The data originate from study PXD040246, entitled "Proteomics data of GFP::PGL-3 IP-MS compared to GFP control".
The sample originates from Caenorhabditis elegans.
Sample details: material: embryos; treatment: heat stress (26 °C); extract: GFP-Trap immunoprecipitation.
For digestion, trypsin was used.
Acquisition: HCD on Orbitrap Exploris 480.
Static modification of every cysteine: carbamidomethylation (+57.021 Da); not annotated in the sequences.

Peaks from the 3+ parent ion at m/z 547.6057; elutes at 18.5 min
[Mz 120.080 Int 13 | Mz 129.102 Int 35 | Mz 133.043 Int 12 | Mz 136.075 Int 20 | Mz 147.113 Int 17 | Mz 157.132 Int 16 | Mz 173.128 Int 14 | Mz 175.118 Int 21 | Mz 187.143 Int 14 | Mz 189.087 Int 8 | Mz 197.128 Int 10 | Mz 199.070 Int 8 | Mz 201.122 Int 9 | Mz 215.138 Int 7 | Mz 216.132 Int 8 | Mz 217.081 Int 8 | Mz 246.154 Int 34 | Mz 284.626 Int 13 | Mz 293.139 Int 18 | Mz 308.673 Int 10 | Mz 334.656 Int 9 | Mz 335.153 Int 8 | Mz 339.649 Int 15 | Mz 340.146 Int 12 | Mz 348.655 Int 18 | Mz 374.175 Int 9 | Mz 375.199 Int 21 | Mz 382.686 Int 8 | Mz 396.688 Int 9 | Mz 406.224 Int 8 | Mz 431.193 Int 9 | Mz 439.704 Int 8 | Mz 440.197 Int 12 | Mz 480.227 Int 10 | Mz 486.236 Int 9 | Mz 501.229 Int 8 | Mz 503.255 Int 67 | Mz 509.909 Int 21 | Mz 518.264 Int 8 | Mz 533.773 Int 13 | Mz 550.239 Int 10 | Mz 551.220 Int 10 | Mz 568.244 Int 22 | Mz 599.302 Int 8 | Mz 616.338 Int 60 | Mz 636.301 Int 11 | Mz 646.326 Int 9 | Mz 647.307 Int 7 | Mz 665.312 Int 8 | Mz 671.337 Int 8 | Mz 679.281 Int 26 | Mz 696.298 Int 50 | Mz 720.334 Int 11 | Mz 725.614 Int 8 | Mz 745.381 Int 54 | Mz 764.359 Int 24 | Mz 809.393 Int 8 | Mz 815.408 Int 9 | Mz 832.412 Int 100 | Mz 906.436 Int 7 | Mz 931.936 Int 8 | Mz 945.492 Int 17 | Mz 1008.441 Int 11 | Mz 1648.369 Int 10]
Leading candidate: QSHSQQLSEIQEAR (0.99)
Intensity explained: 60%
Bond coverage: 9 of 13
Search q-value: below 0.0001
Neutral mass: 1639.795 Da
Order not shown by the fragments: Q1-Q5
Fragment matches: 832.412 = y7+; 503.255 = y4+; 616.338 = y5+; 745.381 = y6+; 696.298 = b6+; 246.154 = y2+; 679.281 = b6-NH3+; 568.244 = b5+; 175.118 = y1+; 375.199 = y3+; 348.655 = b6++; 945.492 = y8+; 339.649 = b6-H2O++; 173.128 = LS-CO internal; 284.626 = b5++; 340.146 = b6-NH3++; 1008.441 = b9-NH3+; 550.239 = b5-H2O+; 308.673 = y5++; 551.220 = b5-NH3+; 201.122 = LS internal; 396.688 = b7-NH3++; 199.070 = b2-NH3+; 189.087 = SE-CO internal; 217.081 = SE internal; 809.393 = b7+; 439.704 = b8-H2O++